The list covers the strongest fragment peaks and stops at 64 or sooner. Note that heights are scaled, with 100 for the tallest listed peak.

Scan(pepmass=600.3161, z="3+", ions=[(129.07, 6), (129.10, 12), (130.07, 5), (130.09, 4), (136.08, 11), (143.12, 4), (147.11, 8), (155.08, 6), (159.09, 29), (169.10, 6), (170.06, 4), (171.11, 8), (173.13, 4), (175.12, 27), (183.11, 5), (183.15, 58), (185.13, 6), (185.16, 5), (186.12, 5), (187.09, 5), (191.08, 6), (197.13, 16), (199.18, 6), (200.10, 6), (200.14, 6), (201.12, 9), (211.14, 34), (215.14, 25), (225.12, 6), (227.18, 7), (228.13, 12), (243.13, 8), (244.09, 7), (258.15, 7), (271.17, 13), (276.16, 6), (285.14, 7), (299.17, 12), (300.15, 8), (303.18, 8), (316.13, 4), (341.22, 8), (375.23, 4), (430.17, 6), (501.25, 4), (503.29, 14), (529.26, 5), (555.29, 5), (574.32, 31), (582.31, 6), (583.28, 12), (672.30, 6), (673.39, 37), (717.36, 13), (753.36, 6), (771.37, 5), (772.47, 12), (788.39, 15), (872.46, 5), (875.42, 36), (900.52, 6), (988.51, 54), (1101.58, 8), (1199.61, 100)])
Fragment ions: y7 673.39; y6 574.32; imm. W 159.09; a2 215.14; y5 503.29; y1-H2O 129.10; int(VAGA) 299.17; int(VAG) 228.13; y1 147.11; int(AVE) 300.15; b2 243.13; y2-H2O 258.15; y2 276.16; int(WEN) 430.17; b6-H2O 753.36; int(AGA) 200.10; b5 672.30; y9 900.52; b2-H2O 225.12; b6 771.37; y3 375.23; y1-NH3 130.09
Candidate: EIWENVQQVVAGAVEK
Match confidence: 99%
Error: +0.2 ppm
Cleavages seen: 10 of 15
Protein match: Glycerol kinase (glpK1, A0ABY3ZC29)
Residues: 61-76
Stretches of unproven order: E1-I2, W3-N5, Q8-V9, G12-A13

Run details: Biological source: Streptomyces rimosus subsp. rimosus. Sample conditions: material: cells. Peptides were produced with trypsin as the protease. Source instrument: Q Exactive HF. Multiply charged fragments may be listed at their singly charged m/z, since the data were charge-deconvoluted.